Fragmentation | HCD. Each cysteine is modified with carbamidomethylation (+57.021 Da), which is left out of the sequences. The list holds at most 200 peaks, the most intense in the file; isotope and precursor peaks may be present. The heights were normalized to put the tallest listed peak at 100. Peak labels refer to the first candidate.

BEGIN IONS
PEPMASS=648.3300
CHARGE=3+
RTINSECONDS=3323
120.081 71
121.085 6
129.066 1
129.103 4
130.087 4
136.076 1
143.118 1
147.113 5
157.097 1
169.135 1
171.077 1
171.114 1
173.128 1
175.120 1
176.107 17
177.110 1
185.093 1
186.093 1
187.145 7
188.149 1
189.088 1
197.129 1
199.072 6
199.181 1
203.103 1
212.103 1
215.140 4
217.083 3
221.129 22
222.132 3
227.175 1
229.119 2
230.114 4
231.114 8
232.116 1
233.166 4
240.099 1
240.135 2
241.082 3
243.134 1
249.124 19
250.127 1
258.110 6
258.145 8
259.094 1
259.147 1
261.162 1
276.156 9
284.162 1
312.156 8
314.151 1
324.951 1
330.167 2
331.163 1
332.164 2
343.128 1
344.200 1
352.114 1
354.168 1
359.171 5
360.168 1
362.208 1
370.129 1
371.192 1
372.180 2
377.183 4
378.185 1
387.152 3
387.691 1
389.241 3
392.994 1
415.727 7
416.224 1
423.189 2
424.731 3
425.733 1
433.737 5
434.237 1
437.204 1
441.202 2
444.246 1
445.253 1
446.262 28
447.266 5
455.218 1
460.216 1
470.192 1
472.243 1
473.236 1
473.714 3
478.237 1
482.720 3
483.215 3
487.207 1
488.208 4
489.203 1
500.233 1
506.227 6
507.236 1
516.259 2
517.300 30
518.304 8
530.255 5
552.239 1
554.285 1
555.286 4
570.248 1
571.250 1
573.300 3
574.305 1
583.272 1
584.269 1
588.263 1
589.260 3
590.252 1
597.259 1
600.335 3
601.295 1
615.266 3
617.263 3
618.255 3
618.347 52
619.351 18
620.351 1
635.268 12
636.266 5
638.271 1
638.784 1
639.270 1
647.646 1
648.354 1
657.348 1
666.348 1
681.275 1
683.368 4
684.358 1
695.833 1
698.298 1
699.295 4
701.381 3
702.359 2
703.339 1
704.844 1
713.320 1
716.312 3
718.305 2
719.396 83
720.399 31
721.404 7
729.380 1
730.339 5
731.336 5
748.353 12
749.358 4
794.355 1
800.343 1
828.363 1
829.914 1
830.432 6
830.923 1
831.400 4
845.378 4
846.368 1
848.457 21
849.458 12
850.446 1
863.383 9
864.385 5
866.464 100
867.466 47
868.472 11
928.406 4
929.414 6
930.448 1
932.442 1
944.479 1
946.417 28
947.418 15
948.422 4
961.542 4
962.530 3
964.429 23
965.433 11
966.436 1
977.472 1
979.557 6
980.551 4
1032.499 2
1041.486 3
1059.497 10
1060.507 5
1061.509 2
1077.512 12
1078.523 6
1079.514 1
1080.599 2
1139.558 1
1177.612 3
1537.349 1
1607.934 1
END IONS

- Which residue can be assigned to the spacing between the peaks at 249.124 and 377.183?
  The spacing of 128.059 matches glutamine (Q), whose residue mass is 128.059.

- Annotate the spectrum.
  147.113 -> y1, 276.156 -> y2, 389.241 -> y3, 446.262 -> y4, 517.300 -> y5, 618.347 -> y6, 719.396 -> y7, 866.464 -> y8, 433.737 -> y8^2, 979.557 -> y9, 1080.599 -> y10, 249.124 -> b2, 377.183 -> b3, 506.227 -> b4, 635.268 -> b5, 748.353 -> b6, 863.383 -> b7, 964.429 -> b8, 1077.512 -> b9, 129.103 -> y1-18, 130.087 -> y1-17, 258.145 -> y2-18, 600.335 -> y6-18, 701.381 -> y7-18, 848.457 -> y8-18, 424.731 -> y8-18^2, 961.542 -> y9-18, 962.530 -> y9-17, 1177.612 -> y11-18, 231.114 -> b2-18, 359.171 -> b3-18, 489.203 -> b4-17, 617.263 -> b5-18, 730.339 -> b6-18, 845.378 -> b7-18, 946.417 -> b8-18, 1059.497 -> b9-18, 221.129 -> a2, 129.066 -> internal AG, 143.118 -> internal GL-28, 171.114 -> internal GL, 185.093 -> internal TT-18, 187.145 -> internal TL-28, 189.088 -> internal DT-28, 197.129 -> internal TL-18, 199.072 -> internal DT-18, 203.103 -> internal TT, 212.103 -> internal TQ-18, 215.140 -> internal TL, 217.083 -> internal DT, 229.119 -> internal LD, 230.114 -> internal TQ, 233.166 -> internal LF-28, 240.099 -> internal QE-18, 241.082 -> internal EE-18, 243.134 -> internal EL, 258.110 -> internal QE, 259.094 -> internal EE, 261.162 -> internal LF, 312.156 -> internal LDT-18, 330.167 -> internal LDT, 331.163 -> internal TTAG, 344.200 -> internal TLF-18, 354.168 -> internal EEL-18, 362.208 -> internal TLF, 371.192 -> internal AGLE, 372.180 -> internal EEL, 387.152 -> internal QEE, 487.207 -> internal EELD, 120.081 -> immonium F, 121.085 -> immonium F+i, 188.149 -> internal TL-28+i, 222.132 -> a2+i, 232.116 -> b2-18+i, 250.127 -> b2+i, 259.147 -> y2-18+i, 378.185 -> b3+i, 434.237 -> y8^2+i, 447.266 -> y4+i, 518.304 -> y5+i, 619.351 -> y6+i, 620.351 -> y6+2i, 636.266 -> b5+i, 720.399 -> y7+i, 721.404 -> y7+2i, 749.358 -> b6+i, 849.458 -> y8-18+i, 864.385 -> b7+i, 867.466 -> y8+i, 868.472 -> y8+2i, 947.418 -> b8-18+i, 948.422 -> b8-18+2i, 965.433 -> b8+i, 966.436 -> b8+2i, 1060.507 -> b9-18+i, 1061.509 -> b9-18+2i, 1078.523 -> b9+i

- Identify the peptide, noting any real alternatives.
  {"FTQEELDTLFTTAGLEK": 0.99}

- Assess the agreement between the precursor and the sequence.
  The deviation from the calculated m/z of 648.3263 is +5.7 ppm.